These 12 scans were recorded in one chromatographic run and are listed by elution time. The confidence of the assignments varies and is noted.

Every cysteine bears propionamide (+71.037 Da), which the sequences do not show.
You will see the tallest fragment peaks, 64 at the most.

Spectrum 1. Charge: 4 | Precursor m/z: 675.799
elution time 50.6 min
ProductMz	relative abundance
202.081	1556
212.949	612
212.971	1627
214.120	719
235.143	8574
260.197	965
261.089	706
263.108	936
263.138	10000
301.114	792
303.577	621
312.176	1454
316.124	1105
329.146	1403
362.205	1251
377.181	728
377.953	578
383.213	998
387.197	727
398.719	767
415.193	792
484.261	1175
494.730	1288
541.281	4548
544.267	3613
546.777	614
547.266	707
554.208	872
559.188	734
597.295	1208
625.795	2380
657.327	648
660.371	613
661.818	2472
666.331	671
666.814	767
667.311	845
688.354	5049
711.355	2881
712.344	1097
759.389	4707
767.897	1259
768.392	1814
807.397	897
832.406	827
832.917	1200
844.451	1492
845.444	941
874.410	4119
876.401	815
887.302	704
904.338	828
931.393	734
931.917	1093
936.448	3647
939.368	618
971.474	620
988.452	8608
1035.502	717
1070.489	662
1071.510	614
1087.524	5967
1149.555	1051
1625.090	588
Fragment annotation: 759.389 is y(14)-NH3++, 936.448 is y(9), 711.355 is y(13)++, 661.818 is y(12)++, 768.392 is y(14)++ 13C, 767.897 is y(14)++, 597.295 is y(11)++, 832.406 is y(15)++, 546.777 is y(10)++
Hits:
#1 DGEDQTQDM[Oxidation]ELVETRPSGDGTFQK as its M+1 isotope (fairly confident, 85%)
Residues whose order the peaks leave open: D1-M9, P16-K24

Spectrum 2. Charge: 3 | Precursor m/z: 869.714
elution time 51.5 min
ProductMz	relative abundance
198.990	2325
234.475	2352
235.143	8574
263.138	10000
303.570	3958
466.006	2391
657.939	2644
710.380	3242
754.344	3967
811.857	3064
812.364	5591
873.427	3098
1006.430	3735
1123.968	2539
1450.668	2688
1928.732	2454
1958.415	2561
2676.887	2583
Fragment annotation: 263.138 is b(2), 235.143 is a(2), 812.364 is y(14)++ 13C, 754.344 is y(13)++, 1006.430 is y(18)++, 710.380 is y(6), 811.857 is y(14)++, 1450.668 is y(12)
Hits:
#1 YVVSM[Oxidation]GSCAN[Deamidated]GGGYYHYSYSVVR (fairly confident, 90%)
Residues whose order the peaks leave open: Y1-V2, V3-M5, G6-A9, G12-Y17, S18-R23

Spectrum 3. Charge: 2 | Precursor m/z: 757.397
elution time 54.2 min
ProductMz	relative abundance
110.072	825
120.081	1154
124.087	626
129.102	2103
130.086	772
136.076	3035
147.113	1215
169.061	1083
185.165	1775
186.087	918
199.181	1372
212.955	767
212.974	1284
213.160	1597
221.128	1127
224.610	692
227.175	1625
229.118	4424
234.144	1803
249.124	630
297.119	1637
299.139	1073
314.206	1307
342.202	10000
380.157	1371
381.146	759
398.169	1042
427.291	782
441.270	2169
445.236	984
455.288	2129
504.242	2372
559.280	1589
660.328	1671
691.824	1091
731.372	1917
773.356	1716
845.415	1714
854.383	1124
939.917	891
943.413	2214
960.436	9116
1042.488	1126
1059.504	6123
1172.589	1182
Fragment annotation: 342.202 is b(3), 960.436 is y(9), 1059.504 is y(10), 229.118 is b(2), 504.242 is y(4), 943.413 is y(9)-NH3, 441.270 is int DILV, 455.288 is b(4), 129.102 is y(1)-H2O, 731.372 is y(7), 185.165 is int LV-CO, 845.415 is y(8), 660.328 is y(6), 227.175 is int IL, 213.160 is int LV, 199.181 is int IL-CO, 314.206 is a(3), 147.113 is y(1), 1172.589 is y(11), 1042.488 is y(10)-NH3, 186.087 is int NA, 427.291 is a(4), 130.086 is y(1)-NH3
Hits:
#1 LDILVN[Deamidated]NAGVNNEK (fairly confident, 85%)
#2 LDILVNN[Deamidated]AGVNNEK (doubtful, 15%)
Same sequence; the site is what is uncertain.
Residues whose order the peaks leave open: L1-D2, G9-V10, N11-E13

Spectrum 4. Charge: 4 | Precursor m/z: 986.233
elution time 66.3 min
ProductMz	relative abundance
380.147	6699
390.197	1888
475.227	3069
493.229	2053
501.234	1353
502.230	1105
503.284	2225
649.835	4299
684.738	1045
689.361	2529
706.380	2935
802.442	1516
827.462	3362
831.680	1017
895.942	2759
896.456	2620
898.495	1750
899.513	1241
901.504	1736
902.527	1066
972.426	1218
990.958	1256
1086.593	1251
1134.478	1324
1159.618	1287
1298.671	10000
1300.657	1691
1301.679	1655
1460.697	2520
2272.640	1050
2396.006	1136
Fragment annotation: 1298.671 is y(12), 380.147 is int SYE, 649.835 is y(12)++, 475.227 is y(4), 706.380 is y(13)++, 895.942 is y(16)++, 689.361 is y(6), 493.229 is int SYEL, 901.504 is y(8), 802.442 is y(7), 1086.593 is y(10)
Hits:
#1 VALDFEQEMVSTAASSSLERSYELPDGQVITIGNER (tentative, 60%)

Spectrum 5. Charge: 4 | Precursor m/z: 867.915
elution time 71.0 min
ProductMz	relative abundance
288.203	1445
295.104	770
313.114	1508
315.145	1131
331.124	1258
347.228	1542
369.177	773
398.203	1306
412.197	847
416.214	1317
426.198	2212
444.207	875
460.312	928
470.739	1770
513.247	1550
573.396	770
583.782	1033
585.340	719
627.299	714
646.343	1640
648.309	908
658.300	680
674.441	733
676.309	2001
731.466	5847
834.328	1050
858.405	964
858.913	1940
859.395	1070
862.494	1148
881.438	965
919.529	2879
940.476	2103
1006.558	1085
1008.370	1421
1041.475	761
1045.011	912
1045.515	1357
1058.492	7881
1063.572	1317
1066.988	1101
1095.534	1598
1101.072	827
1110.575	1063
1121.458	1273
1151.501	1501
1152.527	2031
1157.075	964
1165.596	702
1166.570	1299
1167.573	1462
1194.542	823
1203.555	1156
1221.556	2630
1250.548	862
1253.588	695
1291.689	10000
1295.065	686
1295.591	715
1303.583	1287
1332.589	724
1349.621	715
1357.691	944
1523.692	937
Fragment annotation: 731.466 is y(7), 919.529 is y(9), 1152.527 is b(21)++, 347.228 is y(3), 1008.370 is b(8), 1063.572 is y(11), 1303.583 is b(25)++, 1121.458 is b(9), 1066.988 is b(18)++, 1006.558 is y(10), 834.328 is b(7), 460.312 is y(4), 1101.072 is y(23)-H2O++, 1194.542 is b(22)-NH3++, 573.396 is y(5), 674.441 is y(6), 1165.596 is y(24)-NH3++, 1295.065 is b(25)-NH3++
Hits:
#1 KEAESCDCLQGFQLTHSLGGGTGSGMGTLLISK as its M+1 isotope (tentative, 60%)
#2 KEAESCDCLQGFQ[Deamidated]LTHSLGGGTGSGMGTLLISK (doubtful, 10%)
Either deamidation, or the instrument picked a heavier isotope.

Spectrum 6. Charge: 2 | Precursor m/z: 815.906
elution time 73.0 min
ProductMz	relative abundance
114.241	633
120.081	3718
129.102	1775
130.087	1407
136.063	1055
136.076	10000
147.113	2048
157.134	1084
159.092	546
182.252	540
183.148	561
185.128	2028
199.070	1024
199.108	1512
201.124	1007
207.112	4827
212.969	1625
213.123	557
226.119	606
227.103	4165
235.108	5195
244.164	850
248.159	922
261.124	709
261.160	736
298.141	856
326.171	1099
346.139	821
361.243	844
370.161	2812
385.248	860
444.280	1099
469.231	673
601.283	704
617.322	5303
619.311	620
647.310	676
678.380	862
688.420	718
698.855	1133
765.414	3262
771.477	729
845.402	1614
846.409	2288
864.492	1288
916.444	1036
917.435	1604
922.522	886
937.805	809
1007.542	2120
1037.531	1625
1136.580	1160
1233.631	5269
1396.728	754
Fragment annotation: 136.076 is imm. Y, 617.322 is y(11)++, 1233.631 is y(11), 235.108 is b(2), 207.112 is a(2), 227.103 is int PE, 120.081 is imm. F, 765.414 is y(7), 370.161 is int PEE[Methyl], 1007.542 is y(9), 147.113 is y(1), 129.102 is y(1)-H2O, 199.108 is int PE-CO, 130.087 is y(1)-NH3, 864.492 is y(8), 1136.580 is y(10), 698.855 is y(12)++, 248.159 is y(2), 678.380 is y(6), 361.243 is y(3), 1396.728 is y(12), 261.124 is int YP, 469.231 is int PEE[Methyl]V
Hits:
#1 SFYPEE[Methyl]VSSMVLTK (fairly confident, 90%)
Residues whose order the peaks leave open: S1-F2, S9-V11

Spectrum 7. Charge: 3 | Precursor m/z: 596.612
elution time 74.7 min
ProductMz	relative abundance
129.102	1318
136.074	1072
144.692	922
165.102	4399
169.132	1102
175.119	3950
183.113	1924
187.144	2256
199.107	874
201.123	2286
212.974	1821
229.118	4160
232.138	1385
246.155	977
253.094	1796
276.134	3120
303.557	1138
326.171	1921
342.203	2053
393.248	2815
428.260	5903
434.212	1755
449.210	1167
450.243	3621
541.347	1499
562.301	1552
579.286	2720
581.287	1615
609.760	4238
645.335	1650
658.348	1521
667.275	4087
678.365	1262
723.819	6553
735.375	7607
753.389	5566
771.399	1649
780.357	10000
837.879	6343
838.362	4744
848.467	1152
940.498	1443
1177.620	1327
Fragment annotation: 780.357 is y(14)++, 723.819 is y(13)++, 837.879 is y(15)++, 609.760 is y(11)++, 229.118 is b(2), 667.275 is y(12)++, 175.119 is y(1), 276.134 is int FGA, 201.123 is a(2), 342.203 is b(3), 434.212 is y(4), 581.287 is y(5)
Hits:
#1 LDILDTAGQEEFGAMR plus a sodium ion in place of a proton (+21.982 Da), site not determined (fairly confident, 90%)

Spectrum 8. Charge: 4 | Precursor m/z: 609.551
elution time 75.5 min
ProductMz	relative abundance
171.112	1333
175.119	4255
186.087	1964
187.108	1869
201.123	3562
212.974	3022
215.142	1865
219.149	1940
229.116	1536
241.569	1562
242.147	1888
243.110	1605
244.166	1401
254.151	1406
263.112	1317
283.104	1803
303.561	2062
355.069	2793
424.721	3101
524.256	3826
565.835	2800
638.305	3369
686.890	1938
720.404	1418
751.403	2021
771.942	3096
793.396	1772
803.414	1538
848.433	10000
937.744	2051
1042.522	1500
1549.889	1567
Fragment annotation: 848.433 is y(7), 175.119 is y(1), 524.256 is y(4), 638.305 is y(5), 424.721 is y(7)++, 254.151 is b(3)
Hits:
#1 GPVVMAEDFLDINGQPINPHDR as its M+1 isotope (tentative, 55%)
#2 GPVVMAEDFLDIN[Deamidated]GQPINPHDR (doubtful, 5%)
Either deamidation, or the instrument picked a heavier isotope.

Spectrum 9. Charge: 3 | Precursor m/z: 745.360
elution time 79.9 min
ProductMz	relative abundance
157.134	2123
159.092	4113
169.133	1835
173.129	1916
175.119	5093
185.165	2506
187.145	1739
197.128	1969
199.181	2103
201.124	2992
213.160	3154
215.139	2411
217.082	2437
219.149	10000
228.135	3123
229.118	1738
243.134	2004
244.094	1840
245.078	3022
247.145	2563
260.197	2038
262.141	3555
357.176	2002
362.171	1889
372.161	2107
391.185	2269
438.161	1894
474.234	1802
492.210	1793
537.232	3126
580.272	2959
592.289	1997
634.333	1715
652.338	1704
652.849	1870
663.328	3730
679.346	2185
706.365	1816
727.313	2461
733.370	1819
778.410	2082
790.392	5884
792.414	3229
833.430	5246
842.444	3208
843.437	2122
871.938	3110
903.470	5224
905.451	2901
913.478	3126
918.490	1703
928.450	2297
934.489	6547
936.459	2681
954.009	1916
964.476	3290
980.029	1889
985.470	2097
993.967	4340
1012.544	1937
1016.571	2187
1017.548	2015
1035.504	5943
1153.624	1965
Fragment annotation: 219.149 is a(2), 790.392 is y(8), 903.470 is y(9), 993.967 is y(18)++, 262.141 is y(2), 871.938 is y(16)++, 936.459 is y(17)++, 247.145 is b(2), 391.185 is y(3), 1016.571 is y(10), 985.470 is y(18)-NH3++, 1153.624 is y(11), 362.171 is b(3), 733.370 is y(7), 634.333 is y(12)-NH3++
Hits:
#1 VFDEIETDMHLIGATAVEDK as its M+1 isotope (confident, 99%)
Residues whose order the peaks leave open: V1-F2, I5-M9, A14-V17, D19-K20

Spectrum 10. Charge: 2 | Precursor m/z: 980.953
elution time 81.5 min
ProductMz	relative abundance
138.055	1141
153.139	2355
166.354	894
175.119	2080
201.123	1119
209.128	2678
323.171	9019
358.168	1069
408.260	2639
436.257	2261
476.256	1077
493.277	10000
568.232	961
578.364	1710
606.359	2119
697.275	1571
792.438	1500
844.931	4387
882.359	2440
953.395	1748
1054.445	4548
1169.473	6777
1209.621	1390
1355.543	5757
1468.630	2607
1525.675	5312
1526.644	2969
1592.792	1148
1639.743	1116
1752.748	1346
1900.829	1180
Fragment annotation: 1169.473 is y(10), 1054.445 is y(9), 1468.630 is y(13)-H2O, 882.359 is y(7), 175.119 is y(1), 953.395 is y(8), 697.275 is y(5), 792.438 is b(7), 568.232 is y(4)
Hits:
#1 PYTLGLFDTAGQEDYDR (fairly confident, 90%)
Residues whose order the peaks leave open: P1-F7, G11-Q12, D14-D16

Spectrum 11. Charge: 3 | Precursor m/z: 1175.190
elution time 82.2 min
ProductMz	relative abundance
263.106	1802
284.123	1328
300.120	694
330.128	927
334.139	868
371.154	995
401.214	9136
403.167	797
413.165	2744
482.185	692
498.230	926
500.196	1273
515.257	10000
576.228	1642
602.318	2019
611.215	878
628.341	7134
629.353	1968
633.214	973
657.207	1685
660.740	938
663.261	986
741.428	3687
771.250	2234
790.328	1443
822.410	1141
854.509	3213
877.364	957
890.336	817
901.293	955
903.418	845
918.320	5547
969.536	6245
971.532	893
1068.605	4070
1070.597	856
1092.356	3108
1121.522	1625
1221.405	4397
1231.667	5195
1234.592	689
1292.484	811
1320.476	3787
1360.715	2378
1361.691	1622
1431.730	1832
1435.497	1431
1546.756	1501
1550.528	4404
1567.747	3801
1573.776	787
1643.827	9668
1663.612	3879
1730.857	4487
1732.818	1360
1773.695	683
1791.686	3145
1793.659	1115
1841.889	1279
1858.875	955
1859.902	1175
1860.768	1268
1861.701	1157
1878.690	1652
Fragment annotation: 515.257 is y(4), 1643.827 is y(14), 401.214 is y(3), 628.341 is y(5), 969.536 is y(8), 918.320 is b(8), 1231.667 is y(10), 1730.857 is y(15), 1550.528 is b(13), 1221.405 is b(10), 1068.605 is y(9), 1663.612 is b(14), 1320.476 is b(11), 741.428 is y(6), 854.509 is y(7), 1791.686 is b(15), 1092.356 is b(9), 413.165 is int PDAE, 1360.715 is y(11), 771.250 is b(7), 1431.730 is y(12), 657.207 is b(6), 1878.690 is b(16), 576.228 is int PDAEY, 1546.756 is y(13), 1435.497 is b(12), 284.123 is int PDA, 1841.889 is y(16)-NH3, 1861.701 is b(16)-NH3, 822.410 is y(14)++, 371.154 is int SPDA, 901.293 is b(8)-NH3, 660.740 is b(11)++, 330.128 is int VDD, 498.230 is y(4)-NH3, 611.215 is b(10)++, 1292.484 is a(11), 403.167 is int CEV, 300.120 is int SPD
Hits:
#1 HDDSSDNFCEVDDIQSPDAEYVDLLLNPER as its M+2 isotope (confident, 99%)
Residues whose order the peaks leave open: H1-D6, P28-R30

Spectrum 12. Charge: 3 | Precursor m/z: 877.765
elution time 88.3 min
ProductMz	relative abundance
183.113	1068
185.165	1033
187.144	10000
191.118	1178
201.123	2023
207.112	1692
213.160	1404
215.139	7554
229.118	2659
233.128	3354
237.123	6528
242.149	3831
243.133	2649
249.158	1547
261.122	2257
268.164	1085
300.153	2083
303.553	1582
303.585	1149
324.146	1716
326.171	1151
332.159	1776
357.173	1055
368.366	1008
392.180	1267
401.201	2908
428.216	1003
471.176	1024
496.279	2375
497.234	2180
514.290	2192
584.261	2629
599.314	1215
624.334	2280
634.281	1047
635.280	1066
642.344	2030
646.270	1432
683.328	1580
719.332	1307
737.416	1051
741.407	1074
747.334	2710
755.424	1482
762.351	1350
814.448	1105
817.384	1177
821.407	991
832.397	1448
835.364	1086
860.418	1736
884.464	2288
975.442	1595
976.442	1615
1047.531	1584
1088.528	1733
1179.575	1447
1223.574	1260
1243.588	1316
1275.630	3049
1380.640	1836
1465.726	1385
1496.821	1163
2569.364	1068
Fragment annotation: 187.144 is a(2), 215.139 is b(2), 237.123 is y(2), 1275.630 is b(11), 401.201 is b(4), 584.261 is int LM[Oxidation]HW, 496.279 is b(5)-H2O, 884.464 is b(8), 624.334 is b(6)-H2O, 514.290 is b(5), 497.234 is y(4), 300.153 is int LAD, 642.344 is b(6), 332.159 is int PYA, 1047.531 is b(9), 683.328 is y(5), 755.424 is b(7), 392.180 is int YLD, 268.164 is b(3)-H2O, 357.173 is int DLQ, 737.416 is b(7)-H2O, 471.176 is int M[Oxidation]HW
Hits:
#1 TLADLQLEYLDLYLM[Oxidation]HWPYAF (fairly confident, 90%)
Residues whose order the peaks leave open: T1-L2, A3-D4, L10-D11, L12-H16, P18-Y19, A20-F21

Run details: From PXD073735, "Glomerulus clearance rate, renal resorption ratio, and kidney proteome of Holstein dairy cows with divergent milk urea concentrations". Material from Bos taurus was analysed. The enzyme used for digestion was trypsin. Note that the instrument was Q Exactive HF.